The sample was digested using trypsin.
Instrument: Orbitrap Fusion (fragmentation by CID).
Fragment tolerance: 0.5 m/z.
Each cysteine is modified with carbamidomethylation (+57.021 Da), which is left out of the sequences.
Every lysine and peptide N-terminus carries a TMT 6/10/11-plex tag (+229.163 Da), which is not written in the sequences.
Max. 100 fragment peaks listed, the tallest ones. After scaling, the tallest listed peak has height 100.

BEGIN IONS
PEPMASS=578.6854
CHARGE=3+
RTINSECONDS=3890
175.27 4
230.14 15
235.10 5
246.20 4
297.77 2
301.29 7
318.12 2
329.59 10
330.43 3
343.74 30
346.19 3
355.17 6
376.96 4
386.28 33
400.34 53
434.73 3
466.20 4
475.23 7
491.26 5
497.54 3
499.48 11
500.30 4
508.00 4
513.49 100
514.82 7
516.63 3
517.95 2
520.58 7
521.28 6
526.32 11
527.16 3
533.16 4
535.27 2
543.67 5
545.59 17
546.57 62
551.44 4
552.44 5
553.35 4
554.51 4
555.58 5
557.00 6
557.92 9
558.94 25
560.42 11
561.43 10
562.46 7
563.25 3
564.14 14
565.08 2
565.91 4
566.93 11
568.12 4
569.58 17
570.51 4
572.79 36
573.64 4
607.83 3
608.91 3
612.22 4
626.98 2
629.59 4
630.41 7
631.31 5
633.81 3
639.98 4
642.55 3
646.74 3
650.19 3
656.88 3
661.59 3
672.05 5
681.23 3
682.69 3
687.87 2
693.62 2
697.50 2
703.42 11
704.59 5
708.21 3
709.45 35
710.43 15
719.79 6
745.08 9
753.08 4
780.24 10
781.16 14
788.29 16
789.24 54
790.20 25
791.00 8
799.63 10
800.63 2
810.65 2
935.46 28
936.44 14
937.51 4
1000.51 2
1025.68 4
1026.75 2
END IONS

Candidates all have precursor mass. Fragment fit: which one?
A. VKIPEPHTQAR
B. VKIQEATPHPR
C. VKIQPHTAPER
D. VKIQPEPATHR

Option A: VKIPEPHTQAR.

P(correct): 0.99
Interpreted peaks:
| m/z | ion |
|---|---|
| 513.49 | b5++ |
| 400.34 | b3++ |
| 572.79 | p-H2O+++ |
| 709.45 | y6 |
| 343.74 | b2++ |
| 935.46 | y8 |
| 710.43 | y6 isotope |
| 936.44 | y8 isotope |
| 703.42 | y10++ |
| 799.63 | b3 |
| 745.08 | b9++ |
| 475.23 | y4 |
| 301.29 | a1 |
| 1025.68 | b5 |
| 246.20 | y2 |
| 175.27 | y1 |
| 800.63 | b3 isotope |
| 1026.75 | b5 isotope |